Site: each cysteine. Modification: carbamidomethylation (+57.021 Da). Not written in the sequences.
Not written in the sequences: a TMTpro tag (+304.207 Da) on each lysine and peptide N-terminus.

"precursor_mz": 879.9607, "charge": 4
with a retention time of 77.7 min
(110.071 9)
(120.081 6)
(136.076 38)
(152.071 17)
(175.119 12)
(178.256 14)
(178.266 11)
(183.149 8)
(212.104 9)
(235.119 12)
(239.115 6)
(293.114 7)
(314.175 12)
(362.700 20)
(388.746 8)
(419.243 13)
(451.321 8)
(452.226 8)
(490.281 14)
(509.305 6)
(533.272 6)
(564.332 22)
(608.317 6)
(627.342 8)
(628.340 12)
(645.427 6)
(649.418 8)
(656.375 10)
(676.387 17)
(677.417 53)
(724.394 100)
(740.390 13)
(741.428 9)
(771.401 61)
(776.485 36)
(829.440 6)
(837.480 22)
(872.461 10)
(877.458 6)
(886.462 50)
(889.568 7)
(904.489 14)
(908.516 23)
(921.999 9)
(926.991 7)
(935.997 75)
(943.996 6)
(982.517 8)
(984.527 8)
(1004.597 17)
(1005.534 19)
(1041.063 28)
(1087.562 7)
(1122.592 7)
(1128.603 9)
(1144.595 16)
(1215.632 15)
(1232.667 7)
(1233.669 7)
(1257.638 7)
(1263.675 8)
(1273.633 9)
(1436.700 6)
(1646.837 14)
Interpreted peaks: 175.119: y1 | 419.243: y3 | 490.281: y4 | 627.342: y5 | 314.175: y5++ | 724.394: y6 | 362.700: y6++ | 837.480: y7 | 908.516: y8 | 1128.603: y10 | 1257.638: y11 | 1646.837: y14 | 564.332: b3 | 677.417: b4 | 776.485: b5 | 889.568: b6 | 1004.597: b7 | 1263.675: b10 | 829.440: b14++ | 886.462: b15++ | 935.997: b16++ | 877.458: b15-H2O++ | 926.991: b16-H2O++ | 649.418: a4 | 235.119: int PH | 239.115: int TH | 293.114: int YE | 452.226: int VTHN | 110.071: imm H | 136.076: imm Y
First choice: TTGIVLDSGDGVTHNVP[Oxidation]IYEGYALPHAIMR, 65%; alternatively TTGIVLDSGDGVTHNVPIYEGYALP[Oxidation]HAIMR, 30%
The site of the modification is ambiguous.
Neutral mass: 3515.814 Da

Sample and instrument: The sample material stems from Mus musculus. Sample details: material: heart. Digestion: trypsin. Instrument: Orbitrap Fusion Lumos, HCD.